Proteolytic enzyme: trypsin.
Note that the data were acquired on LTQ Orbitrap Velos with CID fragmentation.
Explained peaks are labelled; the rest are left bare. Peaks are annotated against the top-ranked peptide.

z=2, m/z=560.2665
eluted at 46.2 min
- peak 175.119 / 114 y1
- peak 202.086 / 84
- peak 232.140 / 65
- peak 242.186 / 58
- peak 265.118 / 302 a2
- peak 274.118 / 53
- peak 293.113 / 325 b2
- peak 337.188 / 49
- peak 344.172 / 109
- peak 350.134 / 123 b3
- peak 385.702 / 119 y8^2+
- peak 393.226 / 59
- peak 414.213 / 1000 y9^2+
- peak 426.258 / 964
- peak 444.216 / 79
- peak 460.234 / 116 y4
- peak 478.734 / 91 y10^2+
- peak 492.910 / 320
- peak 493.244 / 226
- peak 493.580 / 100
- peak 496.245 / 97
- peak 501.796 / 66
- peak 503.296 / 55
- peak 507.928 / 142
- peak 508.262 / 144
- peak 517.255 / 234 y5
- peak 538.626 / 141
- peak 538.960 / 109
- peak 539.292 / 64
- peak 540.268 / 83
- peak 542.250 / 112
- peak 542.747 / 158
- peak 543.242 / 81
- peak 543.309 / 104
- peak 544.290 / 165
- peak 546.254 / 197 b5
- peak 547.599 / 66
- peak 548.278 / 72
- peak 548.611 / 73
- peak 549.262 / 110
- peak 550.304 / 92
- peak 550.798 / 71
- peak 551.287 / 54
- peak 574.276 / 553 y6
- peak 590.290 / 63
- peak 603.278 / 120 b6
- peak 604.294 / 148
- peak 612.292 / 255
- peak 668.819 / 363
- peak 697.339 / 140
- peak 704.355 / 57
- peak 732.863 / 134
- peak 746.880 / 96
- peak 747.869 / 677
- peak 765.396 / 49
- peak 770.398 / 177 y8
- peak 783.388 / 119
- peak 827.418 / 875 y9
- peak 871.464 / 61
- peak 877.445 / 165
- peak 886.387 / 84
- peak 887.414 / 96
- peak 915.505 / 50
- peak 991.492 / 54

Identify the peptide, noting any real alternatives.
YEGPVGGPGMR (very strong)

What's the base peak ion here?
m/z 414.213 is identified as y9^2+, representing the last 9 residues (GPVGGPGMR), charge 2+.

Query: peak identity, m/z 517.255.
m/z 517.255 is assigned as y5, that is, the last 5 residues (GPGMR), charge 1+.

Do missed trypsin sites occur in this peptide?
It has none.